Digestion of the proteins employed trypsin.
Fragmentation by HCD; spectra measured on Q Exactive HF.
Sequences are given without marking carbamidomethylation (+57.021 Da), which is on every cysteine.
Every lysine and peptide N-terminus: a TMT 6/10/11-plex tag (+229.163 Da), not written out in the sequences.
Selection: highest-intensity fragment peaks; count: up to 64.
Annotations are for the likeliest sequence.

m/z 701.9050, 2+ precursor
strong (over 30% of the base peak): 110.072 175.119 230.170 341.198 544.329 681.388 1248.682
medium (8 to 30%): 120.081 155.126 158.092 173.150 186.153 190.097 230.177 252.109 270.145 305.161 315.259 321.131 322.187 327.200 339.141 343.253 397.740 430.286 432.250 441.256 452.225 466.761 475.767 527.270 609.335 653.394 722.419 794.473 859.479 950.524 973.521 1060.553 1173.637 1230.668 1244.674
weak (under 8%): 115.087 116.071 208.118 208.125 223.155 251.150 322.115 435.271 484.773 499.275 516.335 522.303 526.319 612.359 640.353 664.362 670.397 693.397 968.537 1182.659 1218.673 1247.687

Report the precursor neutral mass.
The m/z less the proton mass (1.00728), all multiplied by 2, is 1401.795 Da.

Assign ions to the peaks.
mz,ion
175.119,y1 +R
322.187,y2 +F
435.271,y3 +L
522.303,y4 +S
609.335,y5 +S
722.419,y6 +I
859.479,y7 +H
973.521,y8 +N
1060.553,y9 +S
343.253,b1 +L
430.286,b2 +S
544.329,b3 +N
681.388,b4 +H
794.473,b5 +I
397.740,b5++
441.256,b6++ +S
968.537,b7 +S
484.773,b7++
158.092,y1-NH3
305.161,y2-NH3
526.319,b3-H2O
664.362,b4-NH3
432.250,b6-H2O++
950.524,b7-H2O
475.767,b7-H2O++
315.259,a1
516.335,a3
653.394,a4
693.397,p-NH3++
223.155,int(HI-CO)
251.150,int(HI)
252.109,int(NH)
321.131,int(SNH-H2O)
339.141,int(SNH)
452.225,int(SNHI)
110.072,imm. H
120.081,imm. F
230.170,intact tag

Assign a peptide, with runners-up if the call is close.
1) LSNHISSLFR (confidence 99%)

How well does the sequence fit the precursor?
The computed m/z is 701.9038; the error is therefore +1.6 ppm.

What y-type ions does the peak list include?
y1, y2, y3, y4, y5, y6, y7, y8 and y9.

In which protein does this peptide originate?
Glucose-6-phosphate 1-dehydrogenase (G6PD, P11413), residues 183 to 192.

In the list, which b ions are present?
b1, b2, b3, b4, b5, b6 and b7.